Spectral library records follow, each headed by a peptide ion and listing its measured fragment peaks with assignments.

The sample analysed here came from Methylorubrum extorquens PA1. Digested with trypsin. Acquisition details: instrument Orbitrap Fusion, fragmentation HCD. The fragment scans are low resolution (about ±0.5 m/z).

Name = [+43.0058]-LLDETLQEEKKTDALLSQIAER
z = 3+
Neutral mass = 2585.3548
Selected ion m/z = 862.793
129.19   418 [a1], 157.07   371 [b1 or y1-H2O], 270.28   308 [b2]
392.65   315, 488.19   288 [y4], 511.05   468
514.32   275 [b4], 584.81   226, 600.71   365
609.49   272, 616.52   452 [y5], 670.51   264
683.99   224, 691.97   299 [y18+++], 696.09   362
714.70   365, 723.17   249, 736.76   270 [b12++]
748.93   520, 756.90   363, 760.15   217
773.69   439, 794.20   342 [b13++], 799.54   241 [y7-NH3]
805.75   269, 810.72   380, 811.93   353
816.60   418 [y7], 817.95   382, 822.11   400
825.69   288, 829.56   284 [b14++], 834.18   288
835.55   348, 838.07   864, 838.99   349
844.50   357, 845.49   240, 849.20   318
850.23   426, 853.07   527, 854.64   689
857.47   591, 858.48   329, 859.20   999
859.89   758, 921.66   477, 930.38   420 [y16++]
954.09   245, 959.66   287, 962.88   266
986.99   651 [y17++], 987.60   242, 1037.91   309
1074.09   281, 1079.12   327, 1092.89   559
1101.59   445 [y19++], 1106.33   295, 1115.75   309 [y10]
1134.26   297, 1159.76   580, 1215.77   564 [y21++]
1248.96   242
$$$$
Conf.: 0.85

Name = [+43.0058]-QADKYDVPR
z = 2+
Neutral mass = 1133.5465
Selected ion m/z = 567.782
129.22   579, 130.16   226, 136.19   276 [imm. Y]
136.99   79, 147.13   177, 159.11   87
172.14   253 [b1], 175.20   140 [y1], 181.14   87
199.25   106, 214.10   114, 226.03   161 [b2-NH3]
243.01   83 [b2], 244.04   84, 252.99   80
272.20   278 [y2], 292.19   181, 329.75   73
353.75   75, 366.96   82, 371.15   554 [y3]
372.22   124 [y3 iso1], 380.75   78, 389.50   257 [y6++]
400.17   84, 421.55   108, 428.40   106
437.59   89, 444.51   75, 445.92   83
446.81   73, 455.24   92, 458.61   74
477.48   241, 482.19   179, 486.36   272 [y4 or b4]
513.85   85, 515.72   386, 516.79   84
528.44   97, 537.53   999, 538.24   149
545.30   86, 546.39   497, 550.30   171
557.98   93, 559.08   766 [parent-H2O++], 559.78   177
648.34   85, 649.35   570 [y5], 650.43   127 [y5 iso1]
661.38   85, 679.53   91, 701.23   79
704.41   140, 706.21   130, 721.69   90
777.50   178 [y6], 842.56   144, 843.62   116
884.53   162, 892.46   168 [y7], 893.53   85 [y7 iso1]
963.49   188 [y8]
$$$$
Conf.: 0.90